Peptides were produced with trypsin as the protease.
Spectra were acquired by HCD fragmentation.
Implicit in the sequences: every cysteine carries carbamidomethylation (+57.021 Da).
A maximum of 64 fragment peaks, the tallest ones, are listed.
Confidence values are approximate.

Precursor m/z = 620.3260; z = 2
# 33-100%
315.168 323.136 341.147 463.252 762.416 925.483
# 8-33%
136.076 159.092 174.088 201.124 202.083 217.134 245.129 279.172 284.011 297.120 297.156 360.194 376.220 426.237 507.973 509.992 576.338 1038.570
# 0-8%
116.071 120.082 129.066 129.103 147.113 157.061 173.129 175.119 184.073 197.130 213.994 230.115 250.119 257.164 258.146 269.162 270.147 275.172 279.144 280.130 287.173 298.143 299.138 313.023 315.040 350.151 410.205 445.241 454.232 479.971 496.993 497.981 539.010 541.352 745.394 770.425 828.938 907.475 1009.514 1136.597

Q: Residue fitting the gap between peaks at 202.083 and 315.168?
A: The spacing of 113.085 matches leucine or isoleucine (L/I), whose residue mass is 113.084.

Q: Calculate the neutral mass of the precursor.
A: Using (m/z − 1.00728) × 2, the mass is 1238.637 Da.

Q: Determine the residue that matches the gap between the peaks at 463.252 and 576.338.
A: Observed 113.086, residue mass 113.084, matched to leucine or isoleucine (L/I).

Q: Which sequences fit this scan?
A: NSLYWLSTQK
Certainty: 99%

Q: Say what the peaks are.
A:
| m/z | ion |
|---|---|
| 925.483 | y_7 |
| 762.416 | y_6 |
| 315.168 | b_3 |
| 463.252 | y_4 |
| 202.083 | b_2 |
| 576.338 | y_5 |
| 297.156 | b_3-18 |
| 174.088 | a_2 |
| 1038.570 | y_8 |
| 136.076 | imm(Y) |
| 376.220 | y_3 |
| 159.092 | imm(W) |
| 201.124 | SL internal |
| 129.103 | y_1-18 |
| 230.115 | TQ internal |
| 173.129 | SL-28 internal |
| 147.113 | y_1 |
| 350.151 | YW internal |
| 275.172 | y_2 |
| 907.475 | y_7-18 |
| 745.394 | y_6-17 |
| 184.073 | b_2-18 |
| 298.143 | b_3-17 |
| 258.146 | y_2-17 |
| 287.173 | a_3 |
| 445.241 | y_4-18 |

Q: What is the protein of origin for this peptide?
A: TATA box-binding protein-associated factor RNA polymerase I subunit B (TAF1B, Q53T94), residues 509 to 518.

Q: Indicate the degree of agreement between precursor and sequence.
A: theoretical_mz=620.3220; error=+6.4 ppm.

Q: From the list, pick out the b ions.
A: b2 and b3.